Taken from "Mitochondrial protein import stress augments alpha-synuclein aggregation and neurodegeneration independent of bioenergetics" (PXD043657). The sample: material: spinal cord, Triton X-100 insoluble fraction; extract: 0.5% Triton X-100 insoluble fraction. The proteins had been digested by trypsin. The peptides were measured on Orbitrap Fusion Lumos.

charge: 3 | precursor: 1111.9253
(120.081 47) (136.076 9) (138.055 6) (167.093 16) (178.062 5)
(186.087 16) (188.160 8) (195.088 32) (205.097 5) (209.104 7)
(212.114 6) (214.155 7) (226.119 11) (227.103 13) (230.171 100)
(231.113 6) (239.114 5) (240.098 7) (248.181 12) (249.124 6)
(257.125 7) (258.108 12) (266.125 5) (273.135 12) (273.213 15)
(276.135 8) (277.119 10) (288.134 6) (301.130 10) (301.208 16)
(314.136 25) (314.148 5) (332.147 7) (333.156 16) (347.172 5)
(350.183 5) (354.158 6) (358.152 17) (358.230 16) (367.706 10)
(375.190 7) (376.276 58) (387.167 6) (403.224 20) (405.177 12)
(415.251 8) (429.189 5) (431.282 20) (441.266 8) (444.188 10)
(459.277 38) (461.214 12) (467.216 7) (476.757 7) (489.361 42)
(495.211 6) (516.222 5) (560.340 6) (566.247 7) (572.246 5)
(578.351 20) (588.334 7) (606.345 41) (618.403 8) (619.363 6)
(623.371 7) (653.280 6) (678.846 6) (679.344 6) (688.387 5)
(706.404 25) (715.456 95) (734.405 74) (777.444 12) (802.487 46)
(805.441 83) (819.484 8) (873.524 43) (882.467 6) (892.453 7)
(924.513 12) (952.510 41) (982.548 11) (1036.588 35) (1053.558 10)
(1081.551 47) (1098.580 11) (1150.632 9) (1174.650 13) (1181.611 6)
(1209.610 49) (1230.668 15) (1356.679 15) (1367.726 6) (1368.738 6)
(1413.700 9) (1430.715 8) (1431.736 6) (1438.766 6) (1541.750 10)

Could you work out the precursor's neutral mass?
It comes to 3332.754 Da, via (m/z − 1.00728) × 3.

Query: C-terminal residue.
K, lysine.

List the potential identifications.
(+229.16)-AGTFQAFEQFGQQLLAHGHYASPEIK(+229.16) - firm, 99%

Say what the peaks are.
  376.276 y1
  489.361 y2
  618.403 y3
  715.456 y4
  802.487 y5
  873.524 y6
  1036.588 y7
  1230.668 y9
  1367.726 y10
  1438.766 y11
  301.208 b1
  358.230 b2
  459.277 b3
  606.345 b4
  734.405 b5
  805.441 b6
  952.510 b7
  1081.551 b8
  1209.610 b9
  1356.679 b10
  1413.700 b11
  1541.750 b12
  441.266 b3-H2O
  588.334 b4-H2O
  273.213 a1
  431.282 a3
  578.351 a4
  706.404 a5
  777.444 a6
  924.513 a7
  1053.558 a8
  1181.611 a9
  167.093 internal-HG-CO
  186.087 internal-GQ
  195.088 internal-HG
  205.097 internal-FG
  209.104 internal-AH
  227.103 internal-PE
  231.113 internal-TF-H2O
  240.098 internal-EQ-H2O
  249.124 internal-TF
  257.125 internal-QQ
  258.108 internal-EQ
  266.125 internal-AHG
  273.135 internal-HY-CO
  276.135 internal-FQ
  277.119 internal-FE
  301.130 internal-HY
  314.136 internal-SPE
  314.148 internal-GQQ
  332.147 internal-HGH
  333.156 internal-QFG
  347.172 internal-FQA
  358.152 internal-GHY
  387.167 internal-FEQ-H2O
  405.177 internal-FEQ
  429.189 internal-GHYA
  461.214 internal-QFGQ
  495.211 internal-HGHY
  120.081 imm F
  136.076 imm Y
  230.171 whole tag
  1368.738 y10 isotope

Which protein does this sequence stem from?
Spectrin alpha chain, non-erythrocytic 1 (Sptan1, P16546), residues 1392 to 1417.